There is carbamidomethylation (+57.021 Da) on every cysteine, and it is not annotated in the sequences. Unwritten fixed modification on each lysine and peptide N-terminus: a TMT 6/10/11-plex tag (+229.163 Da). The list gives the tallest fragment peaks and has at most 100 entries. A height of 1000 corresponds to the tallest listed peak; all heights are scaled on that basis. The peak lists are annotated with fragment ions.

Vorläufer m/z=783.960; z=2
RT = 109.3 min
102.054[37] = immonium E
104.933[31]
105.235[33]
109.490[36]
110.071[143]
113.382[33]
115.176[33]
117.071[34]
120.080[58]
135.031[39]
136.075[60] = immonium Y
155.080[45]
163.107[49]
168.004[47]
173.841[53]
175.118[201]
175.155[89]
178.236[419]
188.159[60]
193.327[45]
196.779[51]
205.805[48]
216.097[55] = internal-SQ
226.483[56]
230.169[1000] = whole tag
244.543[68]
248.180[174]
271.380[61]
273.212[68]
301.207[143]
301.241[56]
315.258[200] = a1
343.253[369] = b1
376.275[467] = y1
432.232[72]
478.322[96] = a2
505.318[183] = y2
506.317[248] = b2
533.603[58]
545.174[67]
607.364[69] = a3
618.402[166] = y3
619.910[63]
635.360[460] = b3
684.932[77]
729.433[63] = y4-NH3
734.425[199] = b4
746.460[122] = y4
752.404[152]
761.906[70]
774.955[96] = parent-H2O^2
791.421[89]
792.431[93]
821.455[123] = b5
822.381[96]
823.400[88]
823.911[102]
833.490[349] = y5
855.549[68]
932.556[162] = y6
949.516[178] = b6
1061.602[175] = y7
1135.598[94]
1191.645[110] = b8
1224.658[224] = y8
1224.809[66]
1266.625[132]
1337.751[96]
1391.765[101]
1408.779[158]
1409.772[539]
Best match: LYEVSQLEK (prob. 99%)
Elemental formula: C66[13C]8H121N13[15N]2O21
Matched intensity: 54%
Backbone bonds with an ion: 8 of 8
Taxon: Felis catus
Observed mass: 1565.905 Da
Order not shown by the fragments: none

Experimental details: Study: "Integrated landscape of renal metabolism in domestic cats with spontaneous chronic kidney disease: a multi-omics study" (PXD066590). Species sampled: Felis catus. For digestion, trypsin was used. For these measurements the instrument was Orbitrap Fusion Lumos.